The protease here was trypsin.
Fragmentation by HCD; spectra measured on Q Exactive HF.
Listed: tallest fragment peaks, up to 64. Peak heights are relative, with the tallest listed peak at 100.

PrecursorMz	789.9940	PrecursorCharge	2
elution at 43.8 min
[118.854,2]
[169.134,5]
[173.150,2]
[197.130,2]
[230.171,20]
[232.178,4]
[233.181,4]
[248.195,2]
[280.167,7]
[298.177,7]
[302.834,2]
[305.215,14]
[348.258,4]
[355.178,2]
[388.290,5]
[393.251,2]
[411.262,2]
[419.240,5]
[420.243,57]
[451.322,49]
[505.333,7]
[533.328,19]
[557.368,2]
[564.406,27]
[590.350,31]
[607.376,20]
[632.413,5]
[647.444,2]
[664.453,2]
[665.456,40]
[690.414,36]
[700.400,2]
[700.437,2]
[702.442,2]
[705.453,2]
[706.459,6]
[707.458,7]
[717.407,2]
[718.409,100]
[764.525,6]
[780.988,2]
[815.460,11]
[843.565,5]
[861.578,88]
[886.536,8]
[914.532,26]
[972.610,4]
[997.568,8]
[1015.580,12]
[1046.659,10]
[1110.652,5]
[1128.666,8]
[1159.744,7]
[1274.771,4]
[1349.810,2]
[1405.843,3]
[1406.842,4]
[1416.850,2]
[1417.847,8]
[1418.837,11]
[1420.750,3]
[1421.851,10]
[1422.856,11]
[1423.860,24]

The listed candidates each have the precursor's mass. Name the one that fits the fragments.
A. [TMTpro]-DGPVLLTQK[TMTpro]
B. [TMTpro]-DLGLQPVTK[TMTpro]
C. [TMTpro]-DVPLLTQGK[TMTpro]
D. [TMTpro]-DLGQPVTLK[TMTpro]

Answer: D
b and y ions that find a matching peak: 4 for A, 7 for B, 4 for C and 15 for D.

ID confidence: 99%
Marked peaks: 451.32 y(1), 564.41 y(2), 665.46 y(3), 764.53 y(4), 861.58 y(5), 1046.66 y(7), 1159.74 y(8), 420.24 b(1), 533.33 b(2), 590.35 b(3), 718.41 b(4), 815.46 b(5), 914.53 b(6), 1015.58 b(7), 1128.67 b(8), 647.44 y(3)-H2O, 843.57 y(5)-H2O, 972.61 y(6)-NH3, 700.40 b(4)-H2O, 997.57 b(7)-H2O, 1110.65 b(8)-H2O, 505.33 a(2), 690.41 a(4), 886.54 a(6), 780.99 precursor-H2O++, 169.13 internal PV-CO, 197.13 internal PV, 280.17 internal PVT-H2O, 298.18 internal PVT, 411.26 internal PVTL, 305.22 intact tag